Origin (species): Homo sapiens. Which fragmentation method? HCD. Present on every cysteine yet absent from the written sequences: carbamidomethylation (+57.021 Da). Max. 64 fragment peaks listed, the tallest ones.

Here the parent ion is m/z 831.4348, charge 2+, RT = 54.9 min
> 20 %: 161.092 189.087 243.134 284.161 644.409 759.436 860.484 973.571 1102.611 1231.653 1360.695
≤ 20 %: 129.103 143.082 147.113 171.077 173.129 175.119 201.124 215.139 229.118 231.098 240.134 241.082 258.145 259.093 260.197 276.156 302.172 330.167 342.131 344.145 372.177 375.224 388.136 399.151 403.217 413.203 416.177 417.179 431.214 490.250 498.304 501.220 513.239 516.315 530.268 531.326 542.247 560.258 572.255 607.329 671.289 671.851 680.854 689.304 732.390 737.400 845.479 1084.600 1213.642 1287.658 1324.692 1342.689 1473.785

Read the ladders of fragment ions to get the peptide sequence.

With m/z 831.4348 and charge 2+, the precursor has a neutral mass of 1660.855 Da.

y series, reading in from the C-terminus, initial value water plus a proton (19.018):
y1 147.113: +128.095 = K
y2 276.156: +129.043 = E
y3 375.224: +99.068 = V
y4 531.326: +156.102 = R
y5 644.409: +113.083 = L/I
y6 759.436: +115.027 = D
y7 860.484: +101.048 = T
y8 973.571: +113.087 = L/I
y9 1102.611: +129.040 = E
y10 1231.653: +129.042 = E
y11 1360.695: +129.042 = E
y12 1473.785: +113.090 = L/I
Subtracting the last y ion from MH+: 188.08 = a gap (could be G + M, or S + T, in either order)

The b ladder begins at 1.007 (a proton) and is read from the N-terminus:
b2 189.087: +188.080 = a gap (could be G + M, or S + T, in either order)
b3 302.172: +113.085 = L/I
b4 431.214: +129.042 = E
b5 560.258: +129.044 = E
b6 689.304: +129.046 = E

Together the steps give [188.080 Da]LEEELTDLRVEK, with each open stretch written as its mass. Read L as L or I.

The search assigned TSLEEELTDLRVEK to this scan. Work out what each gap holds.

- TS: calculated 188.080, observed 188.080
The peptide's calculated mass is 1660.852 Da.

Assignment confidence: very strong
Assignments: [(644.409, "y5"), (284.161, "b3-H2O"), (860.484, "y7"), (1231.653, "y10"), (973.571, "y8"), (1102.611, "y9"), (1360.695, "y11"), (189.087, "b2"), (243.134, "LE internal"), (759.436, "y6"), (161.092, "a2"), (431.214, "b4"), (215.139, "LT internal"), (259.093, "EE internal"), (372.177, "LEE internal"), (201.124, "SL internal"), (1213.642, "y10-H2O"), (531.326, "y4"), (302.172, "b3"), (330.167, "SLE internal"), (1342.689, "y11-H2O"), (173.129, "SL-CO internal"), (147.113, "y1"), (1084.600, "y9-H2O"), (375.224, "y3"), (413.203, "b4-H2O"), (241.082, "EE-H2O internal"), (171.077, "b2-H2O"), (388.136, "EEE internal"), (1473.785, "y12"), (258.145, "y2-H2O"), (560.258, "b5"), (229.118, "DL internal"), (542.247, "b5-H2O"), (403.217, "a4"), (129.103, "y1-H2O"), (671.289, "b6-H2O"), (680.854, "y11++"), (737.400, "y12++"), (501.220, "LEEE internal"), (671.851, "y11-H2O++"), (276.156, "y2"), (607.329, "y10-H2O++"), (231.098, "EE-CO internal"), (689.304, "b6"), (498.304, "LRVE internal")]